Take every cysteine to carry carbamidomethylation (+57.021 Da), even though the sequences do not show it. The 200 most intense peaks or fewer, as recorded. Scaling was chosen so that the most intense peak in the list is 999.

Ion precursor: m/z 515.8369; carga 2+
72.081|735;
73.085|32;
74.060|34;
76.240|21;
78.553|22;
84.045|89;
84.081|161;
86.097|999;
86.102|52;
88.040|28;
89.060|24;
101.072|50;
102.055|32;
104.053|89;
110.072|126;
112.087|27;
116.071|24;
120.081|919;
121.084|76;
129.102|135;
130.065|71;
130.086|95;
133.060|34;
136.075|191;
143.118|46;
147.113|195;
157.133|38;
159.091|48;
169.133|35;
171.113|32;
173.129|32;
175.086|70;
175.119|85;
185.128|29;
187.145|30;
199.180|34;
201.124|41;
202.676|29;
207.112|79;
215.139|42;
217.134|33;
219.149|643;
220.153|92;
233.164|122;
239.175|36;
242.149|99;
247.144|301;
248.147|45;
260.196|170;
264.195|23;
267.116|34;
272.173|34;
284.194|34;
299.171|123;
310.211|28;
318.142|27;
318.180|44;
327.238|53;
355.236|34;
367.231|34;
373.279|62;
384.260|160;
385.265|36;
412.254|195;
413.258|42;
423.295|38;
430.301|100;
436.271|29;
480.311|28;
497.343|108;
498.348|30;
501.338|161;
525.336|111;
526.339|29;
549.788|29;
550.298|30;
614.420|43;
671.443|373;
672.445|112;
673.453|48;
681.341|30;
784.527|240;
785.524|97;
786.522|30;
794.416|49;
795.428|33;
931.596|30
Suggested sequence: VFIGIAGLIK
P(correct): 99%
Monoisotopic mass: 1029.6587 Da; Share of listed intensity explained: 69%; Backbone bonds with an ion: 9 of 9; Observed mass: 1029.659 Da
Ion assignments: imm V 72.081; imm V isotope 73.085; imm K-NH3 84.081; imm L/I 86.097; imm F 120.081; imm F isotope 121.084; y1-H2O 129.102; y1-NH3 130.086; internal IG-CO 143.118; y1 147.113; internal IA-CO 157.133; internal IG 171.113; internal IA 185.128; a2 219.149; a2 isotope 220.153; internal GIA 242.149; b2 247.144; b2 isotope 248.147; y2 260.196; internal IGI 284.194; internal GIAG 299.171; internal FIG 318.180; internal IGIA 355.236; y3 373.279; y4 430.301; y5 501.338; y6 614.420; y7 671.443; y7 isotope 672.445; y7 2nd isotope 673.453; y8 784.527; y8 isotope 785.524; y8 2nd isotope 786.522; y9 931.596

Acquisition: Sampled organism(s): Ovis aries. The sample: strain: hair sheep. Digestion enzyme: trypsin. Data were collected on Q Exactive Plus.